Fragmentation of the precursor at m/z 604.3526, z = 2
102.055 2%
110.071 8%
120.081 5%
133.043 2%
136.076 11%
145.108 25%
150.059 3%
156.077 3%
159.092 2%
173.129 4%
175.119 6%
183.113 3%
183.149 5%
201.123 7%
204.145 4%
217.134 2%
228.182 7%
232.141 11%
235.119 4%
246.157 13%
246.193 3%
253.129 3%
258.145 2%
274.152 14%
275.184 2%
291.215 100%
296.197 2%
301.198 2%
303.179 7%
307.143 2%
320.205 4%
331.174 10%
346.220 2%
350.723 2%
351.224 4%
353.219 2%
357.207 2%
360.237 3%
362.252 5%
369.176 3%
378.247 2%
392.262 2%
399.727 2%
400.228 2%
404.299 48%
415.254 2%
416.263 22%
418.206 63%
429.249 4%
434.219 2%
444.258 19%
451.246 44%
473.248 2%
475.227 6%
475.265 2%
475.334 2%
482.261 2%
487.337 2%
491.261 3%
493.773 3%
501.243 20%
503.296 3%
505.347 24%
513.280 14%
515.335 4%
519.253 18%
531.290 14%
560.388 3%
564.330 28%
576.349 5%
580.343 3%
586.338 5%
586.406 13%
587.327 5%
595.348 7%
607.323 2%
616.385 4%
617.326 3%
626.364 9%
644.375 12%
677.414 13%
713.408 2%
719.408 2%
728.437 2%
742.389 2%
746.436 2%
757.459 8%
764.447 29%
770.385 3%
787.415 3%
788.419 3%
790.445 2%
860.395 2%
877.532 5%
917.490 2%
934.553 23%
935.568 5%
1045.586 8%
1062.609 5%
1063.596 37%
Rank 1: [+144.1021]-EGLSLLC[+57.0215]K[+144.1021]
Estimated confidence: confident
Elemental formula: C47[13C]6H94N12[15N]2O15S; Explained intensity: 50%; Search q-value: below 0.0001; Protein's organism: Mus musculus; Residues the ladder does not order: none
Interpreted peaks: 102.055: imm E, 133.043: imm C(cam), 145.108: whole tag, 173.129: internal LS-CO, 183.113: internal LS-H2O, 201.123: internal LS, 246.157: a1, 258.145: internal GLS, 274.152: b1, 291.215: y1, 303.179: a2, 331.174: b2, 416.263: a3, 434.219: y2-NH3, 444.258: b3, 451.246: y2, 503.296: a4, 513.280: b4-H2O, 531.290: b4, 564.330: y3, 595.348: prec-H2O 2+, 626.364: b5-H2O, 644.375: b5, 677.414: y4, 746.436: y5-H2O, 757.459: b6, 764.447: y5, 877.532: y6, 917.490: b7, 934.553: y7

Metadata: This sample is of Mus musculus origin. Sample details: material: sperm; itraq mix: Cmtm4 knockout and wild type. Protein digestion was performed with trypsin. Instrument used: Q Exactive.